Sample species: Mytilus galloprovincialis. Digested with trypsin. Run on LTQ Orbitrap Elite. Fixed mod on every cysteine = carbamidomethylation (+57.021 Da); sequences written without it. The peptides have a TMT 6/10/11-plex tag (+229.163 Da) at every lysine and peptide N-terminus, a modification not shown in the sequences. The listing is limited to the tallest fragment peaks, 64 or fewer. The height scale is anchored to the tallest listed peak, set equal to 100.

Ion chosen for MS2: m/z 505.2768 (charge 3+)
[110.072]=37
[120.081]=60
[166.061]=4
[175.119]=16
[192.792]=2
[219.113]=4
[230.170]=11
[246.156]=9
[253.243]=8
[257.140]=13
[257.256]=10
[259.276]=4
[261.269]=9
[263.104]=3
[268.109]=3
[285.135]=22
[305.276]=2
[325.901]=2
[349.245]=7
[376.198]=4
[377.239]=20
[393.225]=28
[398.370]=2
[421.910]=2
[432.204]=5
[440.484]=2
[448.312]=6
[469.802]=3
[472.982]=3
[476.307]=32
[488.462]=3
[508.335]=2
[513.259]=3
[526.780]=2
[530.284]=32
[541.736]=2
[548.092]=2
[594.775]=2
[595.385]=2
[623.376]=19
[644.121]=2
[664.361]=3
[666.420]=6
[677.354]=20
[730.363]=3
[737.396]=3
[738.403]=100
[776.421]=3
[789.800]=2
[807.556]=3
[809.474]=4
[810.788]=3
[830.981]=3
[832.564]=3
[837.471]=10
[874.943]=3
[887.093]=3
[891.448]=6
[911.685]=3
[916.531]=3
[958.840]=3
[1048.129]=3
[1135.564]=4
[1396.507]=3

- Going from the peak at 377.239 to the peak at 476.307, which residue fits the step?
  Delta = 99.068; match: valine (V) (residue mass 99.068).

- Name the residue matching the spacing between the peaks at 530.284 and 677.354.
  Measured gap 147.070 versus residue mass 147.068: a match to phenylalanine (F).

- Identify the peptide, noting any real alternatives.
  FVFDVFHFAR
Assignment confidence: near certain, 99%
Lower-ranked matches: none

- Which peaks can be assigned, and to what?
  110.07 Imm-H, 120.08 Imm-F, 175.12 y1, 219.11 internal-FA, 230.17 whole tag, 246.16 y2, 257.14 internal-FH-CO, 263.10 internal-FD, 285.14 internal-FH, 349.25 a1, 376.20 y3-NH3, 377.24 b1, 393.23 y3, 432.20 internal-FHF, 448.31 a2, 476.31 b2, 513.26 y4-NH3, 530.28 y4, 595.39 a3, 623.38 b3, 677.35 y5, 738.40 b4, 776.42 y6, 809.47 a5, 837.47 b5, 891.45 y7

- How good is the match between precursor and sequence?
  Calc. m/z 505.2766, error +0.3 ppm.

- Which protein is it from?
  UDP-N-acetylglucosamine diphosphorylase (MGAL_10B049153, A0A8B6DNN5), residues 391 to 400; number of other genes with the same peptide: 1.